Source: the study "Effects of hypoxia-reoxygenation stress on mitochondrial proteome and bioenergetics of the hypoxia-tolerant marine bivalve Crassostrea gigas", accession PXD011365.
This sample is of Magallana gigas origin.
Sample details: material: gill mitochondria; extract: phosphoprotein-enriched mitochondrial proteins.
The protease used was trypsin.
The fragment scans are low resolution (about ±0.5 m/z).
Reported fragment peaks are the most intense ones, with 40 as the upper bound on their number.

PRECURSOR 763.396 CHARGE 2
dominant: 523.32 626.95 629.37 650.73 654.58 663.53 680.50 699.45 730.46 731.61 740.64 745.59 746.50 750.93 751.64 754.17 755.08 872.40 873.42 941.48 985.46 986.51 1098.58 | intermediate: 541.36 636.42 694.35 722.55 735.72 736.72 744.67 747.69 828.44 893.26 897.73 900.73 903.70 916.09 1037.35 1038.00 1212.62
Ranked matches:
  LSLNLLNETM(ox)SFK, probability 0.99
PTMs: oxidation on M10 | Elemental formula: C67H112N16O22S | Matched intensity: 44% | Protein's organism: Magallana gigas | Observed mass: 1524.777 Da | Order taken from the database: L1-S2, N7-E8, T9-K13
Assigned peaks: 523.32: b5-H2O, 541.36: b5, 629.37: y5, 636.42: b6-H2O, 654.58: b6 or y11-H2O++, 663.53: y11++, 754.17: precursor-H2O++, 872.40: y7, 873.42: y7 iso1, 985.46: y8, 986.51: y8 iso1, 1098.58: y9, 1212.62: y10